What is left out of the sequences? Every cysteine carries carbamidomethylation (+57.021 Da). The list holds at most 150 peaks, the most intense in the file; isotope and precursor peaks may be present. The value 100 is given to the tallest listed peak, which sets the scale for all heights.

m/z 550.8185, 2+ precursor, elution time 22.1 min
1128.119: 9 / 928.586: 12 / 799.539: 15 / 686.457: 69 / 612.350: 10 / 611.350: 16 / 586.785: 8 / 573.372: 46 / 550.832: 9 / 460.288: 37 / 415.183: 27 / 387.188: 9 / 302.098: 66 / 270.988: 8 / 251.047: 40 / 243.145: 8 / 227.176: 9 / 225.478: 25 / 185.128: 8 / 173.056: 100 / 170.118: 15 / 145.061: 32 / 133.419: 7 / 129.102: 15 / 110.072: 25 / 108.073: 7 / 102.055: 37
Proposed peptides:
1. [Carbamyl]-EEILLANKK (90%)
PTMs: carbamylation on the N-terminus
Calculated monoisotopic mass: 1099.6237 Da
Mass error: -1.2 ppm
Intensity explained: 73%
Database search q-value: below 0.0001
Protein match: Delta-1-pyrroline-5-carboxylate synthase (Aldh18a1, Q9Z110)
Measured neutral mass: 1099.622 Da
What each peak is:
173.056: b1+
686.457: y6+
302.098: b2+
573.372: y5+
102.055: Imm-E
460.288: y4+
145.061: a1+
415.183: b3+
129.102: y1-H2O+
799.539: y7+
928.586: y8+
387.188: a3+
227.176: IL internal
185.128: LA internal
243.145: NK internal

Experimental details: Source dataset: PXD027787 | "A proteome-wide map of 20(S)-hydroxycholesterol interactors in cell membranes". Species: Mus musculus. The sample: strain: NIH3T3; material: cell lysate; extract: biotinylated 20(S)-hydroxycholesterol probe pulldown. Digested with trypsin. Fragmentation mode: HCD.